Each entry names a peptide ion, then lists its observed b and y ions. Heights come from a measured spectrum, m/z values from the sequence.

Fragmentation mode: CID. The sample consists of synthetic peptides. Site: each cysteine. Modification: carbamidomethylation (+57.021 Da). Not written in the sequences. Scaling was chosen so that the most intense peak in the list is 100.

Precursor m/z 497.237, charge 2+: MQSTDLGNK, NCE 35
147.113 2 y1
216.134 1 y4^2
260.106 34 b2
261.156 3 y2
318.177 5 y3
324.172 1 y6^2
347.138 11 b3
367.688 1 y7^2
431.261 23 y4
431.717 23 y8^2
448.186 2 b4
546.288 6 y5
563.213 13 b5
647.336 12 y6
676.297 3 b6
733.319 1 b7
734.368 100 y7
847.361 2 b8
862.427 8 y8

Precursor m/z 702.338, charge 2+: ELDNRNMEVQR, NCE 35
303.178 2 y2
314.656 1 b5^2
358.161 1 b3
402.246 9 y3
437.198 1 b7^2
466.740 1 y7^2
472.204 1 b4
523.762 100 y8^2
531.289 3 y4
581.275 4 y9^2
628.305 4 b5
637.817 19 y10^2
662.329 6 y5
742.348 2 b6
776.372 7 y6
873.388 4 b7
1002.431 9 b8
1101.499 3 b9
1161.543 1 y9
1229.558 4 b10
1274.627 1 y10

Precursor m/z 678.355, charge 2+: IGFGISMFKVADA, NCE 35
205.082 4 y2
276.119 5 y3
318.181 6 b3
375.187 15 y4
375.203 15 b4
391.199 1 y7^2
488.287 15 b5
491.257 2 y9^2
491.265 2 b9^2
503.282 11 y5
519.768 3 y10^2
540.799 5 b10^2
575.319 11 b6
576.318 16 b11^2
593.302 13 y11^2
621.813 5 y12^2
633.831 100 b12^2
650.351 37 y6
706.359 8 b7
781.391 27 y7
853.428 8 b8
868.423 58 y8
981.507 19 y9
981.523 19 b9
1038.529 21 y10
1080.591 16 b10
1151.628 19 b11
1185.597 2 y11
1242.619 3 y12
1266.655 1 b12

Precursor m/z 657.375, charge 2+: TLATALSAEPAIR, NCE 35
215.139 3 b2
286.176 3 b3
288.203 2 y2
359.240 1 y3
372.206 1 y7^2
387.224 4 b4
428.748 1 y8^2
456.293 100 y4
458.261 11 b5
464.267 1 y9^2
514.790 2 y10^2
550.309 8 y11^2
571.345 30 b6
585.336 62 y5
606.851 1 y12^2
656.373 1 y6
729.414 18 b8
743.405 86 y7
856.489 49 y8
858.457 37 b9
927.526 15 y9
955.509 1 b10
1026.547 1 b11
1028.573 10 y10
1099.611 10 y11
1139.631 10 b12
1212.695 1 y12

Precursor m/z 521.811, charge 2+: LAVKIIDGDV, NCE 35
185.128 28 b2
233.113 11 y2
263.192 1 b5^2
284.197 8 b3
290.135 13 y3
377.247 2 b7^2
380.216 1 y7^2
405.162 62 y4
405.758 11 b8^2
412.292 10 b4
429.750 11 y8^2
463.271 80 b9^2
465.269 2 y9^2
525.376 1 b5
631.330 13 y6
638.460 100 b6
753.487 40 b7
759.425 30 y7
810.508 10 b8
858.493 84 y8
925.535 70 b9
929.530 7 y9